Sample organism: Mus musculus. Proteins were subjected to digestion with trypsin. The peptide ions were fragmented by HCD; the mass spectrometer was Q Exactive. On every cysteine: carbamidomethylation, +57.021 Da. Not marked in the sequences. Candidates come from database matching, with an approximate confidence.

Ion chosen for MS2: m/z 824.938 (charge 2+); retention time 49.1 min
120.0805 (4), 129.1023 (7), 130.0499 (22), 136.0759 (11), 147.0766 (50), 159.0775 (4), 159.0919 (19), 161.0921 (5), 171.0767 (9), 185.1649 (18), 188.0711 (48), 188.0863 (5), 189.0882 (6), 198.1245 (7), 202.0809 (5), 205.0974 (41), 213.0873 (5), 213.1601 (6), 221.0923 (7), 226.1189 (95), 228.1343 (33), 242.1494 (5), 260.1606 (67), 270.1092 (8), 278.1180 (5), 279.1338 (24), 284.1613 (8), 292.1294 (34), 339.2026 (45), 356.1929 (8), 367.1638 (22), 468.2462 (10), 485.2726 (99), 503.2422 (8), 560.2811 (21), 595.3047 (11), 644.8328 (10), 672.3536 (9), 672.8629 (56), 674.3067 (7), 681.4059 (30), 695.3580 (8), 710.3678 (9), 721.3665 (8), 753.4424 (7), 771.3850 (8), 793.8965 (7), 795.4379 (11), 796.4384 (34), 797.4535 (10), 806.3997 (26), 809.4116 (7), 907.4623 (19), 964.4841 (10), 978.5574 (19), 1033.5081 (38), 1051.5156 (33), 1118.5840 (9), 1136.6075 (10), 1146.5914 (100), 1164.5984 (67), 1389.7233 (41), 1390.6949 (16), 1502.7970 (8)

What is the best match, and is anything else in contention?
VQQAELHTGSLPQIQ (99%)

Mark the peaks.
147.0766 y1 | 260.1606 y2 | 485.2726 y4 | 228.1343 b2 | 356.1929 b3 | 907.4623 b8 | 964.4841 b9 | 1051.5156 b10 | 1164.5984 b11 | 1389.7233 b13 | 695.3580 b13^2+ | 1502.7970 b14 | 130.0499 y1-NH3 | 242.1494 y2-H2O | 468.2462 y4-NH3 | 1033.5081 b10-H2O | 1146.5914 b11-H2O | 1136.6075 a11 | 159.0775 TG internal | 198.1245 PQ-CO internal | 226.1189 PQ internal | 339.2026 LPQ internal

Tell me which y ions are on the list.
y1, y2 and y4.

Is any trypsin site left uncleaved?
No missed cleavages.